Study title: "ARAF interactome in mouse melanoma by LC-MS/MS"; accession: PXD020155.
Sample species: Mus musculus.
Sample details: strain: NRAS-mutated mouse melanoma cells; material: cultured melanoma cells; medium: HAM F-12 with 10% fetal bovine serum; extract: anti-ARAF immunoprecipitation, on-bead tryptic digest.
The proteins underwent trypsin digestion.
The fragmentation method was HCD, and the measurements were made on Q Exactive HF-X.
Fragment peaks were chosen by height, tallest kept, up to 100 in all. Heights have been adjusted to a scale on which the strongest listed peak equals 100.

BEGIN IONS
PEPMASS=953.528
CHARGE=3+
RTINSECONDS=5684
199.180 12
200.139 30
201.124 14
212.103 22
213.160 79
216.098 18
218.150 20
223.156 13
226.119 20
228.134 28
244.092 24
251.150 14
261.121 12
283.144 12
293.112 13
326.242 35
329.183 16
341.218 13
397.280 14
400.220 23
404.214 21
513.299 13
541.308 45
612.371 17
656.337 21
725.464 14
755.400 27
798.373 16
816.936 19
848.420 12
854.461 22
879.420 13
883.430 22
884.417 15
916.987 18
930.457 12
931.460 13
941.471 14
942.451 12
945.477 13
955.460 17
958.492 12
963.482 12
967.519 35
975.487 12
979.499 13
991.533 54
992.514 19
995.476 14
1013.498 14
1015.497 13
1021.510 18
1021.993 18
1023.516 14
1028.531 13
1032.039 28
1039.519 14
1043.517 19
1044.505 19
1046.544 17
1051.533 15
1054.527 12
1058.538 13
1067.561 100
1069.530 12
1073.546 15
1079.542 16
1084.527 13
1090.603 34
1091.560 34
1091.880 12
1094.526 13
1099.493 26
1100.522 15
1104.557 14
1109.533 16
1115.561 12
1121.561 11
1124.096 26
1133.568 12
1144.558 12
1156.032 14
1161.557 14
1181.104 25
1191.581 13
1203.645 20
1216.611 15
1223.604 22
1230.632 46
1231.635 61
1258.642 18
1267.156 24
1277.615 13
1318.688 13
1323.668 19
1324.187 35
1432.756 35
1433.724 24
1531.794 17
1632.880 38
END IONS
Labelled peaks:
  541.308 y(5)
  656.337 y(6)
  755.400 y(7)
  854.461 y(8)
  991.533 y(9)
  1090.603 y(10)
  1318.688 y(12)
  1432.756 y(13)
  1531.794 y(14)
  1632.880 y(15)
  816.936 y(15) 2+
  916.987 y(17) 2+
  967.519 y(18) 2+
  1032.039 y(19) 2+
  1067.561 y(20) 2+
  1124.096 y(21) 2+
  1181.104 y(22) 2+
  1231.635 y(23) 2+
  1267.156 y(24) 2+
  213.160 b(2)
  326.242 b(3)
  397.280 b(4)
  612.371 b(6)
  725.464 b(7)
  1023.516 y(19)-NH3 2+
  1058.538 y(20)-H2O 2+
  1258.642 y(24)-NH3 2+
  200.139 internal NI-CO
  201.124 internal SI
  216.098 internal TN
  223.156 internal LH-CO
  228.134 internal NI
  251.150 internal LH
  329.183 internal TNI
  400.220 internal LATN
Candidates: {"IVLATNIAETSITVNDIVHVVDSGLHK": "confident, 99%"}
Mods: none; Chemical formula: C126H212N34O41; Matched intensity: 49%; Precursor neutral mass: 2857.562 Da